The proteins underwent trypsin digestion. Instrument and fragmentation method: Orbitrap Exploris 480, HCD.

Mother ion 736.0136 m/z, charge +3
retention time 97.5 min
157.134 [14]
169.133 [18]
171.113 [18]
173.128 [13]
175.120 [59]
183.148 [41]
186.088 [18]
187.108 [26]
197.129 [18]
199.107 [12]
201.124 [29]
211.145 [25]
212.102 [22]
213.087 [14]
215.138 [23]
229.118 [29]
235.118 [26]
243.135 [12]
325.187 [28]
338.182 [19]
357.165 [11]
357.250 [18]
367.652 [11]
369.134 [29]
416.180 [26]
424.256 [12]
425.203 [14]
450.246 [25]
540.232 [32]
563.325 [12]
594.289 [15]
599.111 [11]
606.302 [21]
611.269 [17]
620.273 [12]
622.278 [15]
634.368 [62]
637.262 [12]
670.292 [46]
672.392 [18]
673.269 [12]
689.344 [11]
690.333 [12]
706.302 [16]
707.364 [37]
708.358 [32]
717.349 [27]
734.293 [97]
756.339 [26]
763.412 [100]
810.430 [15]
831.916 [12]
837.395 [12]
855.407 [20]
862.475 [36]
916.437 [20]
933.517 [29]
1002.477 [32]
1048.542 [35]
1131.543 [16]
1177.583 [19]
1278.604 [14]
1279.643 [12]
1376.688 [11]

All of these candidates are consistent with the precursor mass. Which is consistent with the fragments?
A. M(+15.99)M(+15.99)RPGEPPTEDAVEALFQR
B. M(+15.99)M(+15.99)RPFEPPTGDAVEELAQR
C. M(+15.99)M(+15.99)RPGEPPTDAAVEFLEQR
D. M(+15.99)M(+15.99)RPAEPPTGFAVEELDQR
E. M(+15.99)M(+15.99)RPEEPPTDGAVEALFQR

A. b and y ions with a match: 13 for A, 1 for B, 5 for C, 1 for D and 8 for E.

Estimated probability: 99%
Peak identities: 175.120 [y1], 367.652 [b6^2], 416.180 [b7^2], 425.203 [int. EPPT], 450.246 [y3], 540.232 [int. PPTED], 563.325 [y4], 611.269 [int. PPTEDA], 634.368 [y5], 637.262 [b11^2], 706.302 [a6], 734.293 [b6], 763.412 [y6], 862.475 [y7], 933.517 [y8], 1048.542 [y9], 1177.583 [y10]